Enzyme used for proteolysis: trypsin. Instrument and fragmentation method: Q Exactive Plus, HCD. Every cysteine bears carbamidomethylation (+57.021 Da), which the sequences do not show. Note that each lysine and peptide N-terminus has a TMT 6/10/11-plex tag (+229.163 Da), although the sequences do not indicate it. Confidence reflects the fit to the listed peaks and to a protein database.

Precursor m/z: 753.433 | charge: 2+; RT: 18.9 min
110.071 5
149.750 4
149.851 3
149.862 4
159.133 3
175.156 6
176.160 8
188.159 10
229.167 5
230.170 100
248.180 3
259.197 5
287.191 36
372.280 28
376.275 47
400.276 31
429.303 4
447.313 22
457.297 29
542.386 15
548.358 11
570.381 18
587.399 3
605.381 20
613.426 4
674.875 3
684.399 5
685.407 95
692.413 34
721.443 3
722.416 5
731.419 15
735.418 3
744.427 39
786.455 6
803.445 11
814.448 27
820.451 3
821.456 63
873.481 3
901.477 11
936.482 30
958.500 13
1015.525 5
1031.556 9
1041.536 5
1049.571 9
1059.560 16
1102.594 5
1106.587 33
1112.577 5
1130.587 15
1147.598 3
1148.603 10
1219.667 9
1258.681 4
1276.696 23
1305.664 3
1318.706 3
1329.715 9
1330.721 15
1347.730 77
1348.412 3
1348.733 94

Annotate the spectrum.
230.170: cleaved tag; 259.197: a1; 287.191: b1; 372.280: a2; 376.275: y1; 400.276: b2; 429.303: a3; 447.313: y2; 457.297: b3; 542.386: a4; 548.358: y3; 570.381: b4; 605.381: y4; 685.407: b5; 692.413: y5; 744.427: prec-H2O^2; 786.455: a6; 803.445: y6-H2O; 814.448: b6; 821.456: y6; 873.481: a7; 901.477: b7; 936.482: y7; 958.500: b8; 1031.556: y8-H2O; 1041.536: b9-H2O; 1049.571: y8; 1059.560: b9; 1102.594: a10; 1106.587: y9; 1112.577: b10-H2O; 1130.587: b10; 1219.667: y10

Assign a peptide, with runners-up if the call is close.
GLGLDESGTAK
Confidence in the match: near certain, 99%

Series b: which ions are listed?
b1, b2, b3, b4, b5, b6, b7, b8, b9 and b10.

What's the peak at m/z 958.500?
What appears at m/z 958.500 is b8, namely the first 8 residues (GLGLDESG), charge 1+.